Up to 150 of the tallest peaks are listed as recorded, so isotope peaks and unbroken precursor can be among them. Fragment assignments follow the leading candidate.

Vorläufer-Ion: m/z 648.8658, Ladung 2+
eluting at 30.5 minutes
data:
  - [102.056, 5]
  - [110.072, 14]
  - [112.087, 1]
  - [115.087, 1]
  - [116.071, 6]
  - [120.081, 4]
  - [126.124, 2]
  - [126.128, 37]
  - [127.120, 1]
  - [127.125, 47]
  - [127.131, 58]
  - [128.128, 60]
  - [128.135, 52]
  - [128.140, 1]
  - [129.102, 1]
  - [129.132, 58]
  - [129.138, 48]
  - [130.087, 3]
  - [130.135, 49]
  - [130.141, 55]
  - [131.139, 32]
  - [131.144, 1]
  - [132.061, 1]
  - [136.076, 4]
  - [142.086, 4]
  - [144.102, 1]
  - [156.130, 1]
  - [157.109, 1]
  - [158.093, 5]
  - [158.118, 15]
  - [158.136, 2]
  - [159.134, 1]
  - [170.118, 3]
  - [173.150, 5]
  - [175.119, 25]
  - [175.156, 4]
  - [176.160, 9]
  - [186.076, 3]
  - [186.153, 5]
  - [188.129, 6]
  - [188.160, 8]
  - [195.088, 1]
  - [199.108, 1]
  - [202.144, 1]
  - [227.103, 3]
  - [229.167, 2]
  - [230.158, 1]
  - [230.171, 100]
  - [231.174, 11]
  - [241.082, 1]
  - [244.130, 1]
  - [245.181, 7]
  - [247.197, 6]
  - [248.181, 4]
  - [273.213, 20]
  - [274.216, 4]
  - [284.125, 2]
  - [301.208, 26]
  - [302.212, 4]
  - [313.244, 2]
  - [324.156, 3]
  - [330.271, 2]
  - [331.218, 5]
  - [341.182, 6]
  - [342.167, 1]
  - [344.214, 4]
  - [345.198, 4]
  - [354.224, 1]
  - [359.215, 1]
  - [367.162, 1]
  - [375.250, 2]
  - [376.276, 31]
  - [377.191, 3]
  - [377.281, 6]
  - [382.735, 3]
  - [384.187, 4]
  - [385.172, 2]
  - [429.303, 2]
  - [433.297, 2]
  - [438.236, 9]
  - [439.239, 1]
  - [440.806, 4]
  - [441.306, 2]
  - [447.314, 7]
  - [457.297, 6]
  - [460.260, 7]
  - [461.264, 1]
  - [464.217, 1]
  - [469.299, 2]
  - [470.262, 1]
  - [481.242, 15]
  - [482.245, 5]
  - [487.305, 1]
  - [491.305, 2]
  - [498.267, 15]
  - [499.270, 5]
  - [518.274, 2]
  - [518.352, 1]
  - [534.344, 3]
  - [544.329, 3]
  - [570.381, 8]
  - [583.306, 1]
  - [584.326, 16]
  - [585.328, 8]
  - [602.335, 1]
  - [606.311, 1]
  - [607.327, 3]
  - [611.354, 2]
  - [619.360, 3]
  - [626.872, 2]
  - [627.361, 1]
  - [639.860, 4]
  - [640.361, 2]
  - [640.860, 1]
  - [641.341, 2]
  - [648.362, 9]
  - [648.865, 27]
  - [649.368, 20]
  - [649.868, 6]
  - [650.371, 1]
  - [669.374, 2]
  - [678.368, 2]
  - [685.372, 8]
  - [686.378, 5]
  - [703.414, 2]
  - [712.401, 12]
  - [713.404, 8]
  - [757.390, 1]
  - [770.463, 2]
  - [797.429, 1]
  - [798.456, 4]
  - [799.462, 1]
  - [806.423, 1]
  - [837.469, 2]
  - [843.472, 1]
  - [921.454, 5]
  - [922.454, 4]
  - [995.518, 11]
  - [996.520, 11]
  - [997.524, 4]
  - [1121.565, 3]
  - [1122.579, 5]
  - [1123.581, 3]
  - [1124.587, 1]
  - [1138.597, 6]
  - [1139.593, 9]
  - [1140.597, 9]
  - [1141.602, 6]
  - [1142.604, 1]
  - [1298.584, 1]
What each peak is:
376.276	y(1)
491.305	y(2)
619.360	y(3)
837.469	y(5)
331.218	b(1)
460.260	b(2)
607.327	b(3)
678.368	b(4)
806.423	b(5)
921.454	b(6)
602.335	y(3)-NH3
650.371	a(4)
639.860	prec-H2O 2+
648.865	prec 2+
102.056	Imm-E
120.081	Imm-F
230.171	tag ion
126.124	reporter
126.128	reporter
127.120	reporter
127.125	reporter
127.131	reporter
128.128	reporter
128.135	reporter
128.140	reporter
129.132	reporter
129.138	reporter
130.135	reporter
130.141	reporter
131.139	reporter
131.144	reporter
231.174	tag ion M+1
377.281	y(1) M+1
461.264	b(2) M+1
640.361	prec-H2O 2+ M+1
640.860	prec-H2O 2+ M+2
649.368	prec 2+ M+1
649.868	prec 2+ M+2
922.454	b(6) M+1
Candidates, best first:
#1 (tmt)-TEFAQDK(tmt)	90%
Modified residues: a TMT 6/10/11-plex tag on the N-terminus and a TMT 6/10/11-plex tag on K7
Molecular formula: C52[13C]8H95N11[15N]2O18
Backbone bonds with an ion: 6 of 6
Source protein: tRNA (adenine(58)-N(1))-methyltransferase non-catalytic subunit TRM6 (Trmt6, Q8CE96)
Location: 140-146
Taxon: Mus musculus

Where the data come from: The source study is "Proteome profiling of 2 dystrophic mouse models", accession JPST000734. Sampled organism(s): Mus musculus. Recorded for this sample: strain: C57BL/6 background; material: tibialis anterior muscle; health: mixed: healthy and Duchenne muscular dystrophy models; time: 16 weeks of age; multiplexed genotypes: wild type, mdx, mdx52 (3 mice each); fraction: IEF fraction 39. The protease here was trypsin. Acquisition details: instrument Q Exactive, fragmentation HCD.